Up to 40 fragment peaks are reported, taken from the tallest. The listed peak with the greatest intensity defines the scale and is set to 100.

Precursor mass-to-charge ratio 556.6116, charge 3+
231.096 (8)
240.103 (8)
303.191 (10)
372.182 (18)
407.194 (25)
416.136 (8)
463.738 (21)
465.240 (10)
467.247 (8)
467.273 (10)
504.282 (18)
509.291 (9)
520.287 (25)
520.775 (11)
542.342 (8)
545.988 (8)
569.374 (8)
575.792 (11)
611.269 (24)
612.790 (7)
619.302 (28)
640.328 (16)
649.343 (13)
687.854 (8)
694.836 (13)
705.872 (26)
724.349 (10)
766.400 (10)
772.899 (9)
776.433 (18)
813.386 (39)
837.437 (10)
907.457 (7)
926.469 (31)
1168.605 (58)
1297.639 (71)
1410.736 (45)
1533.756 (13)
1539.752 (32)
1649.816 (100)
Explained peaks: 504.282: y4; 619.302: y5; 813.386: y6; 407.194: y6(2+); 926.469: y7; 463.738: y7(2+); 520.287: y8(2+); 1168.605: y9; 1297.639: y10; 1410.736: y11; 705.872: y11(2+); 1539.752: y12; 575.792: y9-H2O(2+); 640.328: y10-H2O(2+); 240.103: b2-H2O; 611.269: b5-H2O; 724.349: b6-H2O; 837.437: b7-H2O; 694.836: b11-H2O(2+)
Sequence: QELEEILH(+57.02)DLESR
Est. probability: 90%
Chemical formula: C70H114N20O27
Error: -2.0 ppm
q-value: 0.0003
Neutral mass: 1666.813 Da
Order taken from the database: L10-R13

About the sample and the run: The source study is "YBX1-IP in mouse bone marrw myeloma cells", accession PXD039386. organism=Mus musculus. Recorded for this sample: material: bone marrow myeloma cells; treatment: immunoprecipitation with anti-YBX1 antibody; extract: YBX1 immunoprecipitate, in-gel trypsin digest. The digest was prepared with trypsin. The spectra come from Q Exactive HF, and fragmentation was by CID.